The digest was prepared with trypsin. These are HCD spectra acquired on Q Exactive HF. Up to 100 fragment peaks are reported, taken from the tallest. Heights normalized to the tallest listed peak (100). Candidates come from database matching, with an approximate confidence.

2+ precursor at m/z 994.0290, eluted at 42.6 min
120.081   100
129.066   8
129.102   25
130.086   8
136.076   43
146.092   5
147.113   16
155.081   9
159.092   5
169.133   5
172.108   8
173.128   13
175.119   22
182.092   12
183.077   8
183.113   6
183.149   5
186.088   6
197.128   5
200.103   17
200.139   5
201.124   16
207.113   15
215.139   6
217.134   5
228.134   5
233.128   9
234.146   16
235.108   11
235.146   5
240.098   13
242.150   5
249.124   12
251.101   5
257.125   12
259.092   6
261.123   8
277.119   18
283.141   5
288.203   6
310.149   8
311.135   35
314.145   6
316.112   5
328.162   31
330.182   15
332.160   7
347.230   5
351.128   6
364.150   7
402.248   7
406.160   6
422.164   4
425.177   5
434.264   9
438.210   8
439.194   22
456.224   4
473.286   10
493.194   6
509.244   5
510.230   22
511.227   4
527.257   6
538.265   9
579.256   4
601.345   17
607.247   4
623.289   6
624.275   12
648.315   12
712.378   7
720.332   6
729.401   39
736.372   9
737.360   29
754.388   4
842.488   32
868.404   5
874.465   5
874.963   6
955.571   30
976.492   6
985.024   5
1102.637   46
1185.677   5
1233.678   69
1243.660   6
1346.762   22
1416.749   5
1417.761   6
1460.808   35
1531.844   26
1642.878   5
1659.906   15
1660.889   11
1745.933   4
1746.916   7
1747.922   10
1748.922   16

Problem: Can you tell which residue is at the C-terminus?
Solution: Arginine, i.e. R.

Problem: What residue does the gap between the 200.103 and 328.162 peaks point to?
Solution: gap=128.059; residue=glutamine (Q); residue mass=128.059

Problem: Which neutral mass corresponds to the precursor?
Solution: 1986.043 Da; that is (m/z − 1.00728) times 2.

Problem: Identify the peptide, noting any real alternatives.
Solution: QAQQANIMFLIQQANLR (secure, 99%)

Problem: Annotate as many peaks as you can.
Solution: 120.081 imm. F, 172.108 a2, 175.119 y1, 182.092 b2-H2O, 183.077 b2-NH3, 186.088 internal-AN, 200.103 b2, 200.139 internal-NI-CO, 228.134 internal-NI, 242.150 internal-IQ, 257.125 internal-QQ, 288.203 y2, 310.149 b3-H2O, 311.135 b3-NH3, 314.145 internal-QAN, 328.162 b3, 402.248 y3, 438.210 b4-H2O, 439.194 b4-NH3, 456.224 b4, 473.286 y4, 509.244 b5-H2O, 510.230 b5-NH3, 527.257 b5, 601.345 y5, 623.289 b6-H2O, 624.275 b6-NH3, 712.378 y6-NH3, 729.401 y6, 736.372 b7-H2O, 737.360 b7-NH3, 754.388 b7, 842.488 y7, 868.404 b8-NH3, 955.571 y8, 985.024 parent-H2O^2, 1102.637 y9, 1233.678 y10, 1346.762 y11, 1460.808 y12, 1531.844 y13, 1642.878 y14-NH3, 1659.906 y14